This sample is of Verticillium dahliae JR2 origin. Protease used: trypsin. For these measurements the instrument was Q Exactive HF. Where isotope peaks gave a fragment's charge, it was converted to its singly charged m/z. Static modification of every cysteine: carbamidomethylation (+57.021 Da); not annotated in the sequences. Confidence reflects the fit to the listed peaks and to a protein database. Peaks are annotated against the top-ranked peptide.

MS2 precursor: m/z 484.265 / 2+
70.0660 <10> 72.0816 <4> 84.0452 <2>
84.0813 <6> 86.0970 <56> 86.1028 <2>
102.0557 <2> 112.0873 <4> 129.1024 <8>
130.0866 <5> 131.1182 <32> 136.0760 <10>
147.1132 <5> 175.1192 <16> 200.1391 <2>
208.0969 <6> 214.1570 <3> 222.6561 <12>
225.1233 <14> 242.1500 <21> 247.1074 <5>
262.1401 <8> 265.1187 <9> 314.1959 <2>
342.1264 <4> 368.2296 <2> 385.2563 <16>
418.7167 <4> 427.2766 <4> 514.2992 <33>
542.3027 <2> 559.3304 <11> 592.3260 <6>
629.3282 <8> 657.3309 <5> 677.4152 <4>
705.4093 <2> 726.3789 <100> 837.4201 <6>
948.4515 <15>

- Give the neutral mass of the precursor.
  M = (m/z − 1.00728) × 2 = 966.515 Da.

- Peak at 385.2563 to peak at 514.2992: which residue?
  A difference of 129.0429 is observed; it matches glutamate (E), residue mass 129.0426.

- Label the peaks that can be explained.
  y1 +R	175.12
y3 +PI	385.26
y4 +E	514.30
y5 +D	629.33
y6 +P	726.38
b2 +LQ	242.15
y3-NH3	368.23
y7-H2O++	418.72
b2-NH3	225.12
a2	214.16
imm. P	70.07
imm. E-H2O	84.05
imm. L/I	86.10
imm. E	102.06
imm. R-NH3	112.09

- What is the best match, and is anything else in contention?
  LQPDEPIR (prob. 99%)

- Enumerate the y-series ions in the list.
  y1, y3, y4, y5 and y6.

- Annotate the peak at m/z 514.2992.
  Identity of m/z 514.2992: y4 - the last 4 residues (EPIR), charge 1+.